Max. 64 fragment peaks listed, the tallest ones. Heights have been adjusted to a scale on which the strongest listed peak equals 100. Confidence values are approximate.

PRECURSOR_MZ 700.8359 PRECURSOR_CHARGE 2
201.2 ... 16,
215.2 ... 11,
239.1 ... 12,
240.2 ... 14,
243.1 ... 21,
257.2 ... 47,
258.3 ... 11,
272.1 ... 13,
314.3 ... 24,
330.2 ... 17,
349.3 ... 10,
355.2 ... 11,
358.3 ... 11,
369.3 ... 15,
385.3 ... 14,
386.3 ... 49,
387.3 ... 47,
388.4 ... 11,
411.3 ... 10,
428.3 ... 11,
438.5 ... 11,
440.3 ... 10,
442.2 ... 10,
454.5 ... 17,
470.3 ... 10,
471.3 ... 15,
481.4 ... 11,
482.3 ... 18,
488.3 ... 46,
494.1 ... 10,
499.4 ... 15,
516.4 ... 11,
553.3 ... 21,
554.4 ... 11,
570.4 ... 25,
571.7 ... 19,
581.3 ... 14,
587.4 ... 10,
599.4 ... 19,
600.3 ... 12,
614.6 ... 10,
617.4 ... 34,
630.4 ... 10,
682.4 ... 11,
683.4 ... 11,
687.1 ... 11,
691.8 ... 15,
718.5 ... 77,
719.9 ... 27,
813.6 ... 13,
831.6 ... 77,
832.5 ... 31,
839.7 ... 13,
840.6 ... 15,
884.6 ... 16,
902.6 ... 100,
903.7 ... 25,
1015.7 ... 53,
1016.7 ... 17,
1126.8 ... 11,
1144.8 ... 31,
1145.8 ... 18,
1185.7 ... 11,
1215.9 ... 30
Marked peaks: {"243.1": "y2", "330.2": "y3", "488.3": "y5", "617.4": "y6", "718.5": "y7", "831.6": "y8", "902.6": "y9", "1015.7": "y10", "1144.8": "y11", "1215.9": "y12", "257.2": "b3", "386.3": "b4", "499.4": "b5", "570.4": "b6", "470.3": "y5-H2O", "239.1": "b3-H2O", "240.2": "b3-NH3", "481.4": "b5-H2O", "482.3": "b5-NH3", "553.3": "b6-NH3", "358.3": "a4", "369.3": "b4-NH3 or y4-H2O", "599.4": "y6-H2O or y12-H2O++", "832.5": "y8 M+1", "903.7": "y9 M+1", "1016.7": "y10 M+1", "1145.8": "y11 M+1"}
Rank 1: NAAELALTETGSSH
Confidence in the match: very high, 99%
Close rivals: nothing close
Modifications: none
Matched intensity: 62%
Observed mass: 1399.657 Da
Cleavage: one end was not made by the enzyme
Residues whose order the peaks leave open: N1-A2, T10-G11, S13-H14

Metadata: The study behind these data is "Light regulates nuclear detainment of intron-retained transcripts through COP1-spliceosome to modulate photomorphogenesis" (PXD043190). The analysed material came from Arabidopsis thaliana. The sample was digested using trypsin. Mass spectrometer: Orbitrap Fusion. Fragmentation method: HCD. Expect fragment mass errors of up to 0.5 m/z.